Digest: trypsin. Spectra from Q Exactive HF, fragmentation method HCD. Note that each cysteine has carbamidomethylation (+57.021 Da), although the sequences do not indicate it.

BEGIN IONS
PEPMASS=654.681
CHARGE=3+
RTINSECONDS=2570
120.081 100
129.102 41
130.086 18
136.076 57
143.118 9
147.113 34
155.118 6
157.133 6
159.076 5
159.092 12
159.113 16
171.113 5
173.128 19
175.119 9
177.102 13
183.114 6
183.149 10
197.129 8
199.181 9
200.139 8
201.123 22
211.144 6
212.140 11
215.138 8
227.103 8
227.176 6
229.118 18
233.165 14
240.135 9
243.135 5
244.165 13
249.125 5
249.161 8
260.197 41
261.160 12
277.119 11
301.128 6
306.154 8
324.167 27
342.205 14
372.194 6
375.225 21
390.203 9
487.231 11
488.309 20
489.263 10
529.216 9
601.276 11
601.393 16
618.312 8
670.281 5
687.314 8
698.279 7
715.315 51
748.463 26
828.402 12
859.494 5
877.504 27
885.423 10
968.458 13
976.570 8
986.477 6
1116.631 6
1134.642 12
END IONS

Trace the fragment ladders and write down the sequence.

The precursor, m/z 654.681 with charge state 3+, has neutral mass 1961.021 Da.

Beginning at water plus a proton (19.018), read the y ions from the C-terminus:
y1 147.113: +128.095 = K
y2 260.197: +113.084 = L/I
y3 375.225: +115.028 = D
y4 488.309: +113.084 = L/I
y5 601.393: +113.084 = L/I
y6 748.463: +147.070 = F
y7 877.504: +129.041 = E
y8 976.570: +99.066 = V
y10 1134.642: +158.072 = perhaps A + S, or G + T (order unknown)
Step from the final y ion to the whole peptide (MH+): 827.39 = residues not identified by this step

b ladder as read from the N-terminus, with a proton (1.007) as the base:
b? 324.167: +323.160 = residues not identified by this step
b? 487.231: +163.064 = Y
b? 601.276: +114.045 = N
b? 715.315: +114.039 = N
b? 828.402: +113.087 = L/I
b? 885.423: +57.021 = G
b? 986.477: +101.054 = T

Partial sequence: [323.160 Da]YNNLGTVEFLLDLK. Read L as L or I.

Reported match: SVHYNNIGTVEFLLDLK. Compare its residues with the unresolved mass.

SVH weighs 323.159, for the gap of 323.160.
The whole peptide comes to 1961.026 Da, against 1961.021 measured.

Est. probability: 99%
Explained peaks: 120.08 imm. F, 129.10 y1-H2O, 130.09 y1-NH3, 136.08 imm. Y, 143.12 int IG-CO, 147.11 y1, 159.08 int GT, 159.11 a2, 171.11 int IG, 173.13 int TV-CO, 183.11 int TV-H2O, 199.18 int LL-CO, 201.12 int TV, 227.18 int LL, 229.12 int VE, 233.17 int FL-CO, 249.13 int EF-CO, 260.20 y2, 261.16 int FL, 277.12 int EF, 301.13 int HY, 306.15 b3-H2O, 324.17 b3, 342.21 int LLD, 372.19 int EFL-H2O, 375.23 y3, 390.20 int EFL, 487.23 b4, 488.31 y4, 529.22 int HYNN, 601.28 b5, 601.39 y5, 715.32 b6, 748.46 y6, 828.40 b7, 859.49 y7-H2O, 877.50 y7, 885.42 b8, 968.46 b9-H2O, 976.57 y8, 986.48 b9, 1116.63 y10-H2O, 1134.64 y10